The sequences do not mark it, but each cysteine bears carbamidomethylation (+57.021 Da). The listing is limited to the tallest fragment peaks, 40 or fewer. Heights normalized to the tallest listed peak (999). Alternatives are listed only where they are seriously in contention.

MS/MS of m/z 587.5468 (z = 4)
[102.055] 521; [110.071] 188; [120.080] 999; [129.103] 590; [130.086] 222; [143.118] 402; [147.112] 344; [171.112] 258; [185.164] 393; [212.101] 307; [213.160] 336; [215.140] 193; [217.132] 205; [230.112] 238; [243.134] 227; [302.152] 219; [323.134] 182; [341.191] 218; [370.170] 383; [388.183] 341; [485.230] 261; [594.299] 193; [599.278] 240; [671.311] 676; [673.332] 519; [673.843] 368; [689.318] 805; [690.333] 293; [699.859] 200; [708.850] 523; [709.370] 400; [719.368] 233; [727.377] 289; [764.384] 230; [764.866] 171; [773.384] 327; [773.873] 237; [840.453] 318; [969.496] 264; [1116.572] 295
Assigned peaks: y1 +K = 147.112 | y3 +GH = 341.191 | y5 +EE = 599.278 | y6 +K = 727.377 | y6 3+ = 243.134 | y7 +L = 840.453 | y8 +E = 969.496 | y9 +F = 1116.572 | y10 2+ +A = 594.299 | y12 2+ +GT = 673.332 | y13 2+ +A = 708.850 | y14 2+ +E = 773.384 | b2 +QT = 230.112 | b4 +SA = 388.183 | b5 +P = 485.230 | b7 +FG = 689.318 | y1-H2O = 129.103 | y1-NH3 = 130.086 | y6-H2O = 709.370 | y13-H2O 2+ = 699.859 | y14-H2O 2+ = 764.384 | y14-NH3 2+ = 764.866 | b2-H2O = 212.101 | b4-H2O = 370.170 | b7-H2O = 671.311 | internal-GL-CO = 143.118 | internal-GL = 171.112 | E immonium = 102.055 | H immonium = 110.071 | F immonium = 120.080
Top candidate: QTSAPFGLEAGTAFELKEEGHK
Estimated confidence: secure, 99%
Formula: C104H159N27O35 | Calculated monoisotopic mass: 2346.1492 Da | Mass error: +3.8 ppm | Cleavages seen: 15 of 21 | From protein: Jacalin-related lectin 33 (JAL33, O04311) | Location: 255-276 | Organism: Arabidopsis thaliana | Residues the ladder does not order: Q1-T2, S3-A4, F6-G7, G11-T12, G20-H21

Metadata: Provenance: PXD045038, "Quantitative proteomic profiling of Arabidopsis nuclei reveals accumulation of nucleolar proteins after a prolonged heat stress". Sample from Arabidopsis thaliana. The sample: strain: Col-0; material: seedling nuclei; time: 15-day-old seedlings; medium: MS medium with 1% sucrose; extract: nuclear protein extract. Protein cleavage by trypsin. The mass spectrometer was Q Exactive Plus.